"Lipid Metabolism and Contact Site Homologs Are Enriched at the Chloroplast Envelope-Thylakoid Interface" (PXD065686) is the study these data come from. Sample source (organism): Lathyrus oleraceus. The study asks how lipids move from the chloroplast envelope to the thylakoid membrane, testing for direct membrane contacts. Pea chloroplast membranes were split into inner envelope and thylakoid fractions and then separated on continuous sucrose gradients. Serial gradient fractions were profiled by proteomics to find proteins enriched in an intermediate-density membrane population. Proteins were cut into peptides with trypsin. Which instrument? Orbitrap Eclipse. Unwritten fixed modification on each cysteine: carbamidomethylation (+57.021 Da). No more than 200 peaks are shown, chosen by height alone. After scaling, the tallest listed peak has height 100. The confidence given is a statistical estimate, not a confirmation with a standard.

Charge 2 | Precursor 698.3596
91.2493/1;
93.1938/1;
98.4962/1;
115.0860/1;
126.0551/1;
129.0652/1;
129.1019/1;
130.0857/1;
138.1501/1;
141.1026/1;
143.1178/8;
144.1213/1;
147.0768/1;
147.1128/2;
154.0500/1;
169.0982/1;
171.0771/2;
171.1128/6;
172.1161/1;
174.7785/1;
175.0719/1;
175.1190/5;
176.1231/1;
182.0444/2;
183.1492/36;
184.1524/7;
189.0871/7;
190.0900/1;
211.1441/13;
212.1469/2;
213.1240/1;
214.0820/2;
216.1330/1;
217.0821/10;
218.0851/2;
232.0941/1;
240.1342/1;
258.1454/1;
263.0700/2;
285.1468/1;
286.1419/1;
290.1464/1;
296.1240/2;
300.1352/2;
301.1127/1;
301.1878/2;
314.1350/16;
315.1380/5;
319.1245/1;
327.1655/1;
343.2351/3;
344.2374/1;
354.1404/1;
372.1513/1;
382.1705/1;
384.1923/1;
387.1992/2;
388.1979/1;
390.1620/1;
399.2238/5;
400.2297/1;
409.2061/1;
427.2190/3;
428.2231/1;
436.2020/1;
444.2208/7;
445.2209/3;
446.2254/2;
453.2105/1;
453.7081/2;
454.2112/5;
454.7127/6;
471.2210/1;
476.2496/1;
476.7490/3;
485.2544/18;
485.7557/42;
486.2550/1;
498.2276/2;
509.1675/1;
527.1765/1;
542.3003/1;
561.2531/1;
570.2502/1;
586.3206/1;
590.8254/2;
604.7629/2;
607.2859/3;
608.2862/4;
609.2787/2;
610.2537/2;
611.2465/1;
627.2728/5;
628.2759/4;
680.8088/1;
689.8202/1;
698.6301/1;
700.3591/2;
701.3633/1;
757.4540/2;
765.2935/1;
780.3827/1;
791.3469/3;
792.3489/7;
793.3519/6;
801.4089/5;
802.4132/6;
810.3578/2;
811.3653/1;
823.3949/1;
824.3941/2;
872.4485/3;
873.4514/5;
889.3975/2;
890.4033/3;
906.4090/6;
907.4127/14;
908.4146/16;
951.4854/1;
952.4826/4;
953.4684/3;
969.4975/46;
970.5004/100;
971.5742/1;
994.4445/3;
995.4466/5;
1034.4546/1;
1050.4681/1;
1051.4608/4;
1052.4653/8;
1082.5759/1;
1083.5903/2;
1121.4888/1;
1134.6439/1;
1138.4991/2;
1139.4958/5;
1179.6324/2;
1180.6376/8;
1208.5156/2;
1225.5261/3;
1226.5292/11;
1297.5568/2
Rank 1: SEPIPATNNEPVK
Match probability: 0.99
PTMs: none
Calculated mass: 1394.7042 Da
Precursor mass error: +0.3 ppm
Explained intensity: 30%
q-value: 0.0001
Order taken from the database: S1-E2, N9-E10, P11-V12
Annotation: 129.1019 -> y1-18, 130.0857 -> y1-17, 147.1128 -> y1, 189.0871 -> a2, 190.0900 -> a2 isotope, 217.0821 -> b2, 218.0851 -> b2 isotope, 286.1419 -> a3, 296.1240 -> b3-18, 314.1350 -> b3, 315.1380 -> b3 isotope, 343.2351 -> y3, 344.2374 -> y3 isotope, 399.2238 -> a4, 400.2297 -> a4 isotope, 409.2061 -> b4-18, 427.2190 -> b4, 428.2231 -> b4 isotope, 476.2496 -> y9-18^2+, 485.2544 -> y9^2+, 498.2276 -> internal PATNN, 586.3206 -> y5, 627.2728 -> internal PATNNE, 700.3591 -> y6, 701.3633 -> y6 isotope, 801.4089 -> y7, 872.4485 -> y8, 907.4127 -> b9-17, 908.4146 -> b9-17 isotope, 951.4854 -> y9-18, 952.4826 -> y9-17, 969.4975 -> y9, 1082.5759 -> y10, 1179.6324 -> y11